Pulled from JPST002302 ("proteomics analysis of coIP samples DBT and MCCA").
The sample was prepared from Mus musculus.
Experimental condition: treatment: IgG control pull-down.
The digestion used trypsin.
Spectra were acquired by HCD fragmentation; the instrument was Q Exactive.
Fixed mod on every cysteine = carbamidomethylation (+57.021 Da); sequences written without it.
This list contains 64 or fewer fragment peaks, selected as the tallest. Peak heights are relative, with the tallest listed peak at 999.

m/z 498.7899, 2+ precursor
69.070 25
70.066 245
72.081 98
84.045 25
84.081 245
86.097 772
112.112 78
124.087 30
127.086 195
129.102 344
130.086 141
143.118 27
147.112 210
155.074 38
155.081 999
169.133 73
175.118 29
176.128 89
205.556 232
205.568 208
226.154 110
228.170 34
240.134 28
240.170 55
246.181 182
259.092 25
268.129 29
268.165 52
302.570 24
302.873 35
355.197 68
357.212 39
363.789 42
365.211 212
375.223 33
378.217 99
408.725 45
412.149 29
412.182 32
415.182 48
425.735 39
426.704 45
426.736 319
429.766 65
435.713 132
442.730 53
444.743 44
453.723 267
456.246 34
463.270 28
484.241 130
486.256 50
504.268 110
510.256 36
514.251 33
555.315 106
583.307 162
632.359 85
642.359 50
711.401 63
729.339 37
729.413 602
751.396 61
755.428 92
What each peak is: 147.112 is y1+ | 246.181 is y2+ | 375.223 is y3+ | 504.268 is y4+ | 632.359 is y5+ | 729.413 is y6+ | 365.211 is y6++ | 155.081 is b2+ | 268.165 is b3+ | 751.396 is b7+ | 425.735 is b8++ | 129.102 is y1-H2O+ | 130.086 is y1-NH3+ | 228.170 is y2-H2O+ | 357.212 is y3-H2O+ | 486.256 is y4-H2O+ | 711.401 is y6-H2O+ | 127.086 is a2+ | 240.170 is a3+ | 226.154 is int(PK) | 259.092 is int(EE) | 355.197 is int(PKE) | 484.241 is int(PKEE) | 583.307 is int(PKEEV) | 70.066 is immonium P | 72.081 is immonium V | 84.045 is immonium E-H2O | 84.081 is immonium K-NH3 | 86.097 is immonium L/I
Ranking:
  (+26.02)-AGIPKEEVK	0.70
  other	0.30
Neutral mass: 995.565 Da